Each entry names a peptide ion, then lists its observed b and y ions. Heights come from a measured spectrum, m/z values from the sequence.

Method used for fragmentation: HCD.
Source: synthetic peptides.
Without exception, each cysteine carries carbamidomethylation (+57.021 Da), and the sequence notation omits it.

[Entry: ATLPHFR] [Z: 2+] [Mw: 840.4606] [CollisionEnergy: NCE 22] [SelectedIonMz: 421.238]
|MZ|int|annotation|
|:---|:---|:---|
|173.092|12|b2|
|175.119|2|y1|
|278.653|49|y4++|
|286.176|1|b3|
|322.187|3|y2|
|335.195|29|y5++|
|385.719|7|y6++|
|459.246|6|y3|
|556.299|100|y4|
|669.383|15|y5|
|770.431|2|y6|
END

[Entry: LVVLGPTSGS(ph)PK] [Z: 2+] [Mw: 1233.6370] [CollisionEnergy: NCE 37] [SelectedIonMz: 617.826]
|MZ|int|annotation|
|:---|:---|:---|
|147.113|13|y1|
|213.160|100|b2|
|244.166|11|y2|
|312.228|23|b3|
|377.163|6|y7++|
|411.164|2|y3|
|468.185|2|y4|
|555.217|7|y5|
|753.318|12|y7|
|810.339|36|y8|
|923.423|15|y9|
|1022.492|10|y10|
END

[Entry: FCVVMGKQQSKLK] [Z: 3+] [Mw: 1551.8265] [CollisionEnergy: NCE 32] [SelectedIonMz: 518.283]
|MZ|int|annotation|
|:---|:---|:---|
|147.113|21|y1|
|260.197|15|y2|
|308.106|72|b2|
|388.292|4|y3|
|407.175|17|b3|
|430.272|6|y7++|
|458.782|29|y8++|
|475.324|9|y4|
|506.243|3|b4|
|524.303|79|y9++|
|573.837|83|y10++|
|603.382|10|y5|
|623.371|100|y11++|
|703.386|54|y12++|
|731.441|19|y6|
|859.536|4|y7|
|916.557|31|y8|
|1047.598|27|y9|
|1146.666|9|y10|
END

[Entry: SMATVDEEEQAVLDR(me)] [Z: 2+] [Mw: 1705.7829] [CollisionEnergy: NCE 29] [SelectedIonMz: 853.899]
|MZ|int|annotation|
|:---|:---|:---|
|189.135|35|y1|
|219.080|34|b2|
|290.117|24|b3|
|304.162|13|y2|
|391.165|22|b4|
|417.246|30|y3|
|490.233|5|b5|
|516.314|14|y4|
|587.351|22|y5|
|715.410|19|y6|
|844.452|26|y7|
|973.495|28|y8|
|1102.537|27|y9|
|1217.564|100|y10|
|1316.633|38|y11|
|1417.681|13|y12|
|1488.718|6|y13|
END

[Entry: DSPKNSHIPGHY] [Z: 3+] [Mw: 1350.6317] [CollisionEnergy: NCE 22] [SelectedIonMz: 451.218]
|MZ|int|annotation|
|:---|:---|:---|
|182.081|13|y1|
|203.066|13|b2|
|319.140|7|y2|
|383.678|73|b7++|
|440.220|53|b8++|
|473.214|100|y4|
|575.294|47|y10++|
|585.786|13|b11++|
|586.298|20|y5|
|766.348|20|b7|
END

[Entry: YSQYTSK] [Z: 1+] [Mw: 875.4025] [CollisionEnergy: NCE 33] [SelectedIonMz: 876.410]
|MZ|int|annotation|
|:---|:---|:---|
|147.113|20|y1|
|234.145|50|y2|
|251.103|10|b2|
|335.193|100|y3|
|379.161|71|b3|
|498.256|88|y4|
|542.225|26|b4|
|626.314|19|y5|
|643.272|11|b5|
|713.346|39|y6|
END